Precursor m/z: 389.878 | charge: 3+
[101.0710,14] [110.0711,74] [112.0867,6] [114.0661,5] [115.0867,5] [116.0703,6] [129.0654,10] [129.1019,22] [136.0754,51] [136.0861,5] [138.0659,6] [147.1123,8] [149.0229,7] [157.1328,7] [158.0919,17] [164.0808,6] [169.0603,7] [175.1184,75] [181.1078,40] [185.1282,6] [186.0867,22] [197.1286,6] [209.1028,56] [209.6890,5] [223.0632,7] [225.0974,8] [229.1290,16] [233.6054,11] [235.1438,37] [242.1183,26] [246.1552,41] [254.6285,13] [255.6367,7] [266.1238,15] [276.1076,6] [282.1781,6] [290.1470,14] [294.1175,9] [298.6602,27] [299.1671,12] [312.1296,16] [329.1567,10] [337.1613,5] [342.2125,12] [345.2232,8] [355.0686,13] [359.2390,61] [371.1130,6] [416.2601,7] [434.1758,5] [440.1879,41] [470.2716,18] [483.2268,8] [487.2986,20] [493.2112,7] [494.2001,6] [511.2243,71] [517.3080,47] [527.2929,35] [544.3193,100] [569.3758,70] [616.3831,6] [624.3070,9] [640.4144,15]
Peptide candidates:
  SSHQAIGQLAR 99%
Chemical formula: C48H82N18O16
Observed mass: 1166.612 Da
Order not shown by the fragments: S1-H3
Assigned peaks: 175.1184 (y1), 246.1552 (y2), 359.2390 (y3), 487.2986 (y4), 544.3193 (y5), 312.1296 (b3), 440.1879 (b4), 511.2243 (b5), 624.3070 (b6), 158.0919 (y1-NH3), 229.1290 (y2-NH3), 342.2125 (y3-NH3), 470.2716 (y4-NH3), 527.2929 (y5-NH3), 294.1175 (b3-H2O), 493.2112 (b5-H2O), 494.2001 (b5-NH3), 483.2268 (a5), 157.1328 (AI-CO internal), 185.1282 (AI internal), 186.0867 (GQ internal), 225.0974 (SH internal), 266.1238 (HQ internal), 337.1613 (HQA internal), 101.0710 (imm Q), 110.0711 (imm H), 112.0867 (imm R-NH3)

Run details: Digestion: trypsin. The experiment used Q Exactive HF as its mass spectrometer.